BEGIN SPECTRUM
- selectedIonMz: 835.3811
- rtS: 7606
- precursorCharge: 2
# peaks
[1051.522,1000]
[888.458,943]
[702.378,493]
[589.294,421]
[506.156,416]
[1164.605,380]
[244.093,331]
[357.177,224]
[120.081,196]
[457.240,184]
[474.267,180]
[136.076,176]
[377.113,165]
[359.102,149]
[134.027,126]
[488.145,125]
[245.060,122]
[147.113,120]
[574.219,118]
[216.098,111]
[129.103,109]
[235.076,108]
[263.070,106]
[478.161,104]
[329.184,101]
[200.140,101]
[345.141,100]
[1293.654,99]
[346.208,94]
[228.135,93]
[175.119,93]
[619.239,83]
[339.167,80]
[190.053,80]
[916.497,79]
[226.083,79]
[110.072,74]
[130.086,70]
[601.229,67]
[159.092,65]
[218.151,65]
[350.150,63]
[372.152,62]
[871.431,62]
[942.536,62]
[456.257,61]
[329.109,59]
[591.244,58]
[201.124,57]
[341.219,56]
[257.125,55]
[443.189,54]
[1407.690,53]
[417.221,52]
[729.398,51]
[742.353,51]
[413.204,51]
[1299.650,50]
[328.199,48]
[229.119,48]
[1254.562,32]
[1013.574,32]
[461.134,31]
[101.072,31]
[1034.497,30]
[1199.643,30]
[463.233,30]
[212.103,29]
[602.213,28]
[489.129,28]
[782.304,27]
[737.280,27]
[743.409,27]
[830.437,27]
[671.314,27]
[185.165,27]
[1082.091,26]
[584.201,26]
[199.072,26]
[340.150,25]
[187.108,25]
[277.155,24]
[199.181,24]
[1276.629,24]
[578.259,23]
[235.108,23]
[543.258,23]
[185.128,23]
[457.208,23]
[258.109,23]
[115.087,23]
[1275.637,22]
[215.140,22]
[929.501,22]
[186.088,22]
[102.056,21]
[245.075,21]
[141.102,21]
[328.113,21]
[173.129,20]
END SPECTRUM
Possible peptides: {"C(cam)TN(deam)ELYWLDQQAK": "confident, 99%"}
Modified residues: carbamidomethylation on C1 and deamidation on N3; Elemental formula: C73H108N18O25S; Bonds covered: 10 of 12; From protein: Periplakin (PPL, O60437); Position in protein: 222-234; Observed mass: 1668.748 Da
Interpreted peaks: 1051.522 -> y8 | 888.458 -> y7 | 702.378 -> y6 | 589.294 -> y5 | 506.156 -> b4 | 1164.605 -> y9 | 244.093 -> DQ internal | 357.177 -> LDQ internal | 457.240 -> y4-NH3 | 474.267 -> y4 | 136.076 -> immonium Y | 377.113 -> b3 | 359.102 -> b3-H2O | 488.145 -> b4-H2O | 147.113 -> y1 | 216.098 -> DQ-CO internal | 129.103 -> y1-H2O | 478.161 -> a4 | 329.184 -> y3-NH3 | 200.140 -> y2-H2O | 1293.654 -> y10 | 346.208 -> y3 | 619.239 -> b5 | 130.086 -> y1-NH3 | 601.229 -> b5-H2O | 159.092 -> immonium W | 218.151 -> y2 | 350.150 -> YW internal | 372.152 -> DQQ internal | 871.431 -> y7-NH3 | 456.257 -> y4-H2O | 591.244 -> a5 | 201.124 -> y2-NH3 | 257.125 -> QQ internal | 443.189 -> DQQA internal | 328.199 -> y3-H2O | 229.119 -> LD internal | 101.072 -> immonium Q | 1034.497 -> y8-NH3 | 463.233 -> LYW internal | 602.213 -> b5-NH3 | 489.129 -> b4-NH3 | 782.304 -> b6 | 277.155 -> LY internal | 1276.629 -> y10-NH3 | 578.259 -> YWLD internal | 543.258 -> WLDQ internal | 1275.637 -> y10-H2O | 102.056 -> immonium E | 245.075 -> N(deam)E internal

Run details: Organism: Homo sapiens. Sample conditions: material: stimulated saliva; extract: LysC and trypsin digest; method: nano-LC C18 reversed phase, Q Exactive HF, top12 DDA HCD. Peptides were generated by digestion with trypsin. Precursor fragmentation: HCD.